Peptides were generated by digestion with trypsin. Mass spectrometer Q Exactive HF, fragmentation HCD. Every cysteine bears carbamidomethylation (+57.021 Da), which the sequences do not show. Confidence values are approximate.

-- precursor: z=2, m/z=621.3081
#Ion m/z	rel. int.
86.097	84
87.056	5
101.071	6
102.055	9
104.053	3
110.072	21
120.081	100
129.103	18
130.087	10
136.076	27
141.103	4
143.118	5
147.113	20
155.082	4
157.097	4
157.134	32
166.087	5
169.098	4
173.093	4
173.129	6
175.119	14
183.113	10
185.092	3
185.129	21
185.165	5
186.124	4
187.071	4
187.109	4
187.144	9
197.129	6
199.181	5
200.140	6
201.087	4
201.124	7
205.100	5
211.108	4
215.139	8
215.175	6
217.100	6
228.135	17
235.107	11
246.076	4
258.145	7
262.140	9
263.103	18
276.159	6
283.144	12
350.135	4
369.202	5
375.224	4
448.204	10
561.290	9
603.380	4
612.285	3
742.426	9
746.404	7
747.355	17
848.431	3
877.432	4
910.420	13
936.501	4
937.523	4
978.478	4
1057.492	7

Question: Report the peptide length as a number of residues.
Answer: 11 residues long.

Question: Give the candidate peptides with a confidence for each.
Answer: ALFYGELGEDK [near certain]

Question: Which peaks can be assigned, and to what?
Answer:
147.11: y1
262.14: y2
448.20: y4
561.29: y5
747.36: y7
910.42: y8
1057.49: y9
185.13: b2
129.10: y1-H2O
130.09: y1-NH3
157.13: a2
187.07: GE internal
350.14: YGE internal
86.10: immonium L/I
102.06: immonium E
120.08: immonium F
136.08: immonium Y